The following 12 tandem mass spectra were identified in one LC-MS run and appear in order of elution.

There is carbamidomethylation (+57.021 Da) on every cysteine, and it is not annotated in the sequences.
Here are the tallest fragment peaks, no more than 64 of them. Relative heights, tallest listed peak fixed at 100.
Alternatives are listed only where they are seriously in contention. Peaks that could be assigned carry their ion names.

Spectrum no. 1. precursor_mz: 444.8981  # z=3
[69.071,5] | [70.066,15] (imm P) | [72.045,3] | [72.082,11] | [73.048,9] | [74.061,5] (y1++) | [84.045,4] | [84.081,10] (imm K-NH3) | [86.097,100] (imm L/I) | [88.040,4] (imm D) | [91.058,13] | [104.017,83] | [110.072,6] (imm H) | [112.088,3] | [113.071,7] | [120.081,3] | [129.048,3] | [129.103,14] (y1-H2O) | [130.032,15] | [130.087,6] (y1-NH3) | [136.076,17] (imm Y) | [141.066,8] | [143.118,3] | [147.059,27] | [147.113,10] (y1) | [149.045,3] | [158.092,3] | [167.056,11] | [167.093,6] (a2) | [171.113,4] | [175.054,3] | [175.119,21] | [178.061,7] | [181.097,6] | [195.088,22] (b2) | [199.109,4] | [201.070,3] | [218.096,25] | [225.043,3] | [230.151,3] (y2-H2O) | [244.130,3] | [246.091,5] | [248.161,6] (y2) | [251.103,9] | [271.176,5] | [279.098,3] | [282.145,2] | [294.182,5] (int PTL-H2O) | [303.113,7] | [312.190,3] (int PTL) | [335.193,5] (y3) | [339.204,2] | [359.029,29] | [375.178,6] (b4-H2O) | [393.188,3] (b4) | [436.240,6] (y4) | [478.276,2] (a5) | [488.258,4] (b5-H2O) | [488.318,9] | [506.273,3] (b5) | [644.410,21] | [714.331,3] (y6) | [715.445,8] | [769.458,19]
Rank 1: GHPTLIDYTSTK
Conf.: almost certain, 99%
Other candidates: none
Matched intensity: 39%; Residues whose order the peaks leave open: G1-H2, P3-T4, D7-Y8

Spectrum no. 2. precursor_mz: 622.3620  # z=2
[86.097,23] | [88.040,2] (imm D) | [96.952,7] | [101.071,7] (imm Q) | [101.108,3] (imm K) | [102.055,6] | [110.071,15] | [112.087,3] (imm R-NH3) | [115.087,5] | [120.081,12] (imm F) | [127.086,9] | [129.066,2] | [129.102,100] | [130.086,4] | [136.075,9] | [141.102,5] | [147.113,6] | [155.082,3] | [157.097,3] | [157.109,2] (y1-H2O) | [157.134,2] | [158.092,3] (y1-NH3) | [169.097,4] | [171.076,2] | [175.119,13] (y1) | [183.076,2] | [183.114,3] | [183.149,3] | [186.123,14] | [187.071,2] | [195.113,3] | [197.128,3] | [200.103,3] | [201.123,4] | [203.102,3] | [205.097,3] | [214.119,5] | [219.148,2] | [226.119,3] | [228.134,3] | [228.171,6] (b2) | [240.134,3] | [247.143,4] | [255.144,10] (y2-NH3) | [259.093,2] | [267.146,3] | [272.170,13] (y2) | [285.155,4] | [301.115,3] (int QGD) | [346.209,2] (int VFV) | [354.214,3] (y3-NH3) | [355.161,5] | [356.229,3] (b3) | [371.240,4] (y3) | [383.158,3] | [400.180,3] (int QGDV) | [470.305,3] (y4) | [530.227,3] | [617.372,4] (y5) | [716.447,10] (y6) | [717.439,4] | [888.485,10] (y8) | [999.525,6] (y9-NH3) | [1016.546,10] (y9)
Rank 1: VKQGDVFVVPR
Conf.: almost certain, 98%
Other candidates: none
Matched intensity: 31%; Residues whose order the peaks leave open: V1-K2, G4-D5

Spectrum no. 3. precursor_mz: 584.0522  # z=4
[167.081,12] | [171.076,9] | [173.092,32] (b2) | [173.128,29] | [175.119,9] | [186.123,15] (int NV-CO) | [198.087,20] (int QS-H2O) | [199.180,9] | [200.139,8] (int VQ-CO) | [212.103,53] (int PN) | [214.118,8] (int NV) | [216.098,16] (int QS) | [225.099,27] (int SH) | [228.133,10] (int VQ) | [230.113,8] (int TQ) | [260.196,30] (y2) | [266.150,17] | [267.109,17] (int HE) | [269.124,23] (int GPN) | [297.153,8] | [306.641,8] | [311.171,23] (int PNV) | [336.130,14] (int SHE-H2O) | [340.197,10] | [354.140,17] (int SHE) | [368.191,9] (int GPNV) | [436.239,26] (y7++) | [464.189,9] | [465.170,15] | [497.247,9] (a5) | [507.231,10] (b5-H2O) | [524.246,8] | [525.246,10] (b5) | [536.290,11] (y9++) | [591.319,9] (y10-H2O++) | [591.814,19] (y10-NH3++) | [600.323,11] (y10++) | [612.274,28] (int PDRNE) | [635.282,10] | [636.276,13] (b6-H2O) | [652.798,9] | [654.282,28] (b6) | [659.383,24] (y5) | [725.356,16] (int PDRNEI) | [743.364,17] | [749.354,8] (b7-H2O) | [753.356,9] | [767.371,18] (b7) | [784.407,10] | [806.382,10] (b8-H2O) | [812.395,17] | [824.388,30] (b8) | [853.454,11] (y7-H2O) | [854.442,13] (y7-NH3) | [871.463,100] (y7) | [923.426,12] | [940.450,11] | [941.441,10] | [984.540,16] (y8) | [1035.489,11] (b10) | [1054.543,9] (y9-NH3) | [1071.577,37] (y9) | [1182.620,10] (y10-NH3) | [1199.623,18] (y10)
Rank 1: ATQSHELGPNVQSLPDRNEIK
Conf.: almost certain, 99%
Other candidates: none
Matched intensity: 77%; Residues whose order the peaks leave open: A1-T2, Q3-H5, P9-N10, P15-D16, R17-E19, I20-K21

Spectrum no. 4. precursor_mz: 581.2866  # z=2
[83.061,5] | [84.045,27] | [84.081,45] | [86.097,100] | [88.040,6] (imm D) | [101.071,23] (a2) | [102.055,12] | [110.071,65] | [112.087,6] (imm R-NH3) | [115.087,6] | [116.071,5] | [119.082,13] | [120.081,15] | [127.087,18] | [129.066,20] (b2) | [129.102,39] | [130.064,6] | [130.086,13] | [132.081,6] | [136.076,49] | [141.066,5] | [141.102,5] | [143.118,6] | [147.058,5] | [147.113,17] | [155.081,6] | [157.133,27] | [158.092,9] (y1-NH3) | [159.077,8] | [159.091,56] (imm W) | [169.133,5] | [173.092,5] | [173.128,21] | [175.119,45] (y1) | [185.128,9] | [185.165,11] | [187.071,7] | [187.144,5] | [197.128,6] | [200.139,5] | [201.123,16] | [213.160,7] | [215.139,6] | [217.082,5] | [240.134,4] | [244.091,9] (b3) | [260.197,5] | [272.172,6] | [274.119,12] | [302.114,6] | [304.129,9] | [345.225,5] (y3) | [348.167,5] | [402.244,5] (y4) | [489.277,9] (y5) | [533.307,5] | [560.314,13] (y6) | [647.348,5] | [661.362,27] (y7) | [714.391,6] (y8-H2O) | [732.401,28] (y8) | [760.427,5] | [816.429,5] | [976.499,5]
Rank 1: GADWATASGAVR
Conf.: almost certain, 99%
Other candidates: none
Matched intensity: 28%; Residues whose order the peaks leave open: G1-A2, A10-V11

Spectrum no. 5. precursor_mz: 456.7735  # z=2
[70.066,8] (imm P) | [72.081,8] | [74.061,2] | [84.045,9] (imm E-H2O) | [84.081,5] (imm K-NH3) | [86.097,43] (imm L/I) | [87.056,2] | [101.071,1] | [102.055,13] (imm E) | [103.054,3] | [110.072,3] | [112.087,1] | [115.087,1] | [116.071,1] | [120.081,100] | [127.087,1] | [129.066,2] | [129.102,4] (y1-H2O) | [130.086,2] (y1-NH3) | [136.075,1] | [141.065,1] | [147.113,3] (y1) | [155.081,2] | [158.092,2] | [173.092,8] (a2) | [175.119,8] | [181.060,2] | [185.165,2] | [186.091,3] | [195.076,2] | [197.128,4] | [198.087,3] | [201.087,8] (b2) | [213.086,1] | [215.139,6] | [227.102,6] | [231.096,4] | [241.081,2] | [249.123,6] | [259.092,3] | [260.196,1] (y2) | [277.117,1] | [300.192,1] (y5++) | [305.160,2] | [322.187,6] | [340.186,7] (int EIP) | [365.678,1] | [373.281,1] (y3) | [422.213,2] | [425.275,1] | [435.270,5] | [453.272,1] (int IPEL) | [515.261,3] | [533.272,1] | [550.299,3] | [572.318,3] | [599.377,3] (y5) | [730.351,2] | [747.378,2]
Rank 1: AEIPELLK
Conf.: highly likely, 95%
Other candidates: none
Matched intensity: 36%; Residues whose order the peaks leave open: A1-E2, P4-E5

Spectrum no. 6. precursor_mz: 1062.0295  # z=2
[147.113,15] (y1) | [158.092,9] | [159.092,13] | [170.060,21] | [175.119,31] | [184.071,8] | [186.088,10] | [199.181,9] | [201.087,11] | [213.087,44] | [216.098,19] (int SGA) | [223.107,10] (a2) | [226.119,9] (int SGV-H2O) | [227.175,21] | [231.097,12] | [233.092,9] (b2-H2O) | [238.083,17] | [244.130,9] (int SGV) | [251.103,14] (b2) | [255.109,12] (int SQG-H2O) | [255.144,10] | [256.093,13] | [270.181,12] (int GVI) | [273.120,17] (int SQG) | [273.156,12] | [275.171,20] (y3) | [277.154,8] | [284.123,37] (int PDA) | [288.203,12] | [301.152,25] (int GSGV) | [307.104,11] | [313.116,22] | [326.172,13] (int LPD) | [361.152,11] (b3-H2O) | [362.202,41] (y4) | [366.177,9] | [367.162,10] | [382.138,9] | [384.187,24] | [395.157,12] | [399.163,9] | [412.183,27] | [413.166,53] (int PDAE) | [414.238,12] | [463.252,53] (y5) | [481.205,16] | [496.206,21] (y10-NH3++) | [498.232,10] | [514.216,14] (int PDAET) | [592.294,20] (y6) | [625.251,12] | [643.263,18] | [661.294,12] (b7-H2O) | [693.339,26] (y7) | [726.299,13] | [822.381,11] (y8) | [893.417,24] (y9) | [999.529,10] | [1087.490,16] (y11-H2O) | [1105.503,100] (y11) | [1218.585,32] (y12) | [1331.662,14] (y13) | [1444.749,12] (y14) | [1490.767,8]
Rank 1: YSQGSGVILLPDAETETSGAK
Conf.: almost certain, 99%
Other candidates: none
Matched intensity: 58%; Residues whose order the peaks leave open: Y1-S2, Q3-V7, P11-D12, G19-A20

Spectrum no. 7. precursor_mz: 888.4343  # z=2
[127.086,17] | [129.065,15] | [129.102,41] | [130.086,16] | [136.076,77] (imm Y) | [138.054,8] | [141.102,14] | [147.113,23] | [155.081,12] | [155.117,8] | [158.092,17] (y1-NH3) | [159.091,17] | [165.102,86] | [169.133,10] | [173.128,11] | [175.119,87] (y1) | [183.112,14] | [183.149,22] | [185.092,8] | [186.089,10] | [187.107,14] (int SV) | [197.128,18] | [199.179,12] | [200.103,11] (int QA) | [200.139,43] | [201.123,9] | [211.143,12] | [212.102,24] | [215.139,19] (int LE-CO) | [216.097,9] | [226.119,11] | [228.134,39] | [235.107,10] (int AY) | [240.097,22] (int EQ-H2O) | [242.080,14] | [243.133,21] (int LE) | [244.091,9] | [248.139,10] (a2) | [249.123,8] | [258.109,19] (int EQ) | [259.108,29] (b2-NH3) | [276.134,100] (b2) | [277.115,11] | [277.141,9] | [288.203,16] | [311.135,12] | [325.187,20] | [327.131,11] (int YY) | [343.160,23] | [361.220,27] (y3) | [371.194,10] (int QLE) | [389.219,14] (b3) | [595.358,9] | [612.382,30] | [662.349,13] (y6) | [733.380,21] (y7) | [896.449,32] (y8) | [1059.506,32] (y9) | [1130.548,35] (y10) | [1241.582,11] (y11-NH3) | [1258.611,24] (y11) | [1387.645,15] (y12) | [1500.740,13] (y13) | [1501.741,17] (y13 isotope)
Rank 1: FQLEQAYYATAESVR
Conf.: almost certain, 99%
Other candidates: none
Matched intensity: 51%; Residues whose order the peaks leave open: F1-Q2, T10-E12, S13-V14

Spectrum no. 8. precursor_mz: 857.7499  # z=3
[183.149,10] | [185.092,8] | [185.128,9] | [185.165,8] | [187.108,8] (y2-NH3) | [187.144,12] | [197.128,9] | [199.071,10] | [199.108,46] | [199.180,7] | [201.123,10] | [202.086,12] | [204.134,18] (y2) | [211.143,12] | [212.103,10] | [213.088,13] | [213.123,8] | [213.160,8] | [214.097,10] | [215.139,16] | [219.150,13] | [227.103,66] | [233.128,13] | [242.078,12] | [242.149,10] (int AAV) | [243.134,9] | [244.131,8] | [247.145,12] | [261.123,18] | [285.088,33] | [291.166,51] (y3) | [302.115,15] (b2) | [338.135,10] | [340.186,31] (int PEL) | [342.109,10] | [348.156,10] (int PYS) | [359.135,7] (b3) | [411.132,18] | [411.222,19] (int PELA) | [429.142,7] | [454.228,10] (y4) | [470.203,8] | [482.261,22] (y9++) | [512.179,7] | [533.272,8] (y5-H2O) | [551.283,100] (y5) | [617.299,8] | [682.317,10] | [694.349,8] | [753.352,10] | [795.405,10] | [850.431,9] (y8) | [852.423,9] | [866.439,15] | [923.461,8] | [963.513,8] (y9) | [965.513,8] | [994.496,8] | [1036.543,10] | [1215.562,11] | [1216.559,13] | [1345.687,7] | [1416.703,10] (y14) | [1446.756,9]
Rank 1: WDGSEPELAAVATGSHIDAIPYSGK
Conf.: highly likely, 90%
Other candidates: none
Matched intensity: 36%; Residues whose order the peaks leave open: W1-D2, S4-V11, A12-H16, D18-I20, G24-K25

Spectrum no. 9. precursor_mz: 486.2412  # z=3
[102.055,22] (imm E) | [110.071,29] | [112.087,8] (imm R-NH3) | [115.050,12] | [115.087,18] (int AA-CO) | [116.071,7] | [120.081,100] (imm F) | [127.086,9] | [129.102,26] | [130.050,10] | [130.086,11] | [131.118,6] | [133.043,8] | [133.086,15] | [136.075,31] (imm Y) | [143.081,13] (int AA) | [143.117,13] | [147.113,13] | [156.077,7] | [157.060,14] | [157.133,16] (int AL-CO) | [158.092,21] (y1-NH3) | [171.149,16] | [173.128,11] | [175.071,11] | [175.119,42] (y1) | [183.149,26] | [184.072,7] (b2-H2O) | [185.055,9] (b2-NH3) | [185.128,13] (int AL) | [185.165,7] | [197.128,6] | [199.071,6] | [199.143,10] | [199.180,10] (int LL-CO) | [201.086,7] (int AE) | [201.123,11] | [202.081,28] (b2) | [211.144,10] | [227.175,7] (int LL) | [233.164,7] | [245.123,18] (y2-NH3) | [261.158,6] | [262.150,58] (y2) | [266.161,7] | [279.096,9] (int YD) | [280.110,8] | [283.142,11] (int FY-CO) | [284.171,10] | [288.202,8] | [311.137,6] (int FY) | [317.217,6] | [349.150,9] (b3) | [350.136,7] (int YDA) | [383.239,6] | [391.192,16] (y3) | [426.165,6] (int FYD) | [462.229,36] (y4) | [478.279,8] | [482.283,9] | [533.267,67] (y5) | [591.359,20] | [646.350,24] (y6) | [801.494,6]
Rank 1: SNFYDALLAAESR
Conf.: almost certain, 99%
Other candidates: none
Matched intensity: 61%; Residues whose order the peaks leave open: S1-N2, Y4-L7

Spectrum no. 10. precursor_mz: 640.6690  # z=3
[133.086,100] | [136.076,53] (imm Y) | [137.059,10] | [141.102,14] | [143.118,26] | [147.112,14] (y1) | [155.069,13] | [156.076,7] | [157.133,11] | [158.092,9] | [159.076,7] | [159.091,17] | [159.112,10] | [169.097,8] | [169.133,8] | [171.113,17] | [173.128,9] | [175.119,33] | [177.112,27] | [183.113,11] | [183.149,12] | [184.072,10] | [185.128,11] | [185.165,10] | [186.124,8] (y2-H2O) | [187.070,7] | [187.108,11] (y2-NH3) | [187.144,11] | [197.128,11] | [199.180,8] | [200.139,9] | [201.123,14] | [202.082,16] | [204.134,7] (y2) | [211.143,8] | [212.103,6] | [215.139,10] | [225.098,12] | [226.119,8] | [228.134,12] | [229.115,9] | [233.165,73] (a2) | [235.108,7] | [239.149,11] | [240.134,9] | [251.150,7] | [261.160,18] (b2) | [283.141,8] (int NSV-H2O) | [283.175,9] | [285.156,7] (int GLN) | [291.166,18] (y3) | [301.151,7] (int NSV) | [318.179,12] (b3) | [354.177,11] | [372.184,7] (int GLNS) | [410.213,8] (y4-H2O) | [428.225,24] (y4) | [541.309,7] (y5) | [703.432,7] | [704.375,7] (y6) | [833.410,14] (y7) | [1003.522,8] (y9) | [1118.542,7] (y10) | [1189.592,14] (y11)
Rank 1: FIGLNSVADAVEYLHSGK
Conf.: almost certain, 99%
Other candidates: none
Matched intensity: 36%; Residues whose order the peaks leave open: F1-I2, L4-V7, A10-V11

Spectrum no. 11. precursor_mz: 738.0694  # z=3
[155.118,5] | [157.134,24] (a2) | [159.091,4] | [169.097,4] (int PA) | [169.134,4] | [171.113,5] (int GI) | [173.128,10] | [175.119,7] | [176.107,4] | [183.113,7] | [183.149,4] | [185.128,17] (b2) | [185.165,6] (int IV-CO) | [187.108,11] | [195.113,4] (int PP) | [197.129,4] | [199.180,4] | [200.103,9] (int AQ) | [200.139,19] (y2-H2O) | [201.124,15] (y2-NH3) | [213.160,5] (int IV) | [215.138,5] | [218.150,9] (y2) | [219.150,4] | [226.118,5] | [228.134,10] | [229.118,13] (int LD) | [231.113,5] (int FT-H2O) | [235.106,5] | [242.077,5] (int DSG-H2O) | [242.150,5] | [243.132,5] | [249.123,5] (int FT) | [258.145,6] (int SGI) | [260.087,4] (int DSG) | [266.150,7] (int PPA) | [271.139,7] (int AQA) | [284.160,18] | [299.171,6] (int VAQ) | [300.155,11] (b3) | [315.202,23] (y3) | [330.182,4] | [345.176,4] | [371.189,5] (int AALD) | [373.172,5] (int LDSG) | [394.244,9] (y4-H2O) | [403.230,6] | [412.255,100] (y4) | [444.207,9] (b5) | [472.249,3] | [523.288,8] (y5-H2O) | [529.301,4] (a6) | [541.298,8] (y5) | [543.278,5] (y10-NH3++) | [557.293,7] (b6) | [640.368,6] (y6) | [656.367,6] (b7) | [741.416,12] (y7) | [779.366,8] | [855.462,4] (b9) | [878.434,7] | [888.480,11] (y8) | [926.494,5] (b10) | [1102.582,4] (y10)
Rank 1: ALDSGIVAQAALDVFTVEPPAK
Conf.: almost certain, 99%
Other candidates: none
Matched intensity: 73%; Residues whose order the peaks leave open: A1-L2, S4-G5, A8-Q9, A11-L12, D13-V14, A21-K22

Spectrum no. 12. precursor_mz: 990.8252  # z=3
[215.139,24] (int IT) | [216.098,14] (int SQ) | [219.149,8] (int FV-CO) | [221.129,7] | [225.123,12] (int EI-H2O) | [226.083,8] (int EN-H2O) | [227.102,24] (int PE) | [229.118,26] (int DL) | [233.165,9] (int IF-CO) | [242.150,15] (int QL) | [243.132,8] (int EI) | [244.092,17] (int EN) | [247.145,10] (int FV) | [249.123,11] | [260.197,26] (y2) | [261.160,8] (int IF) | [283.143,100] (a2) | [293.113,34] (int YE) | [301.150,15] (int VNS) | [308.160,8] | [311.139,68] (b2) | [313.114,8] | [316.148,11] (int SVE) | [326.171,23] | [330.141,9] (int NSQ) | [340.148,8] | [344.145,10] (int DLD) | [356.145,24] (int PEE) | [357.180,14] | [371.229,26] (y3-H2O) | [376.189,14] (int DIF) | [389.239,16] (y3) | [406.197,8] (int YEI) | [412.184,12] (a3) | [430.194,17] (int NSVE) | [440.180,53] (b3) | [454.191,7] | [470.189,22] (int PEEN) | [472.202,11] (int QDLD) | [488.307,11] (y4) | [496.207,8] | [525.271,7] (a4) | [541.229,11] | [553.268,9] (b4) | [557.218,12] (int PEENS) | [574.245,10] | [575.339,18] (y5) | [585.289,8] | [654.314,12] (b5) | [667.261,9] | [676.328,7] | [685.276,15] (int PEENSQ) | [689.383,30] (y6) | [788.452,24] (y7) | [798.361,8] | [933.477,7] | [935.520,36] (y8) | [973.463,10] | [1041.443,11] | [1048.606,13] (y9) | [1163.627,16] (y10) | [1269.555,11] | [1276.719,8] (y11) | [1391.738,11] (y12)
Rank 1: FYEITPEENSQLQDLDIFVNSVEIK
Conf.: almost certain, 99%
Other candidates: none
Matched intensity: 83%; Residues whose order the peaks leave open: F1-Y2, P6-Q13, I24-K25

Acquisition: Proteins were digested with trypsin. These are HCD spectra.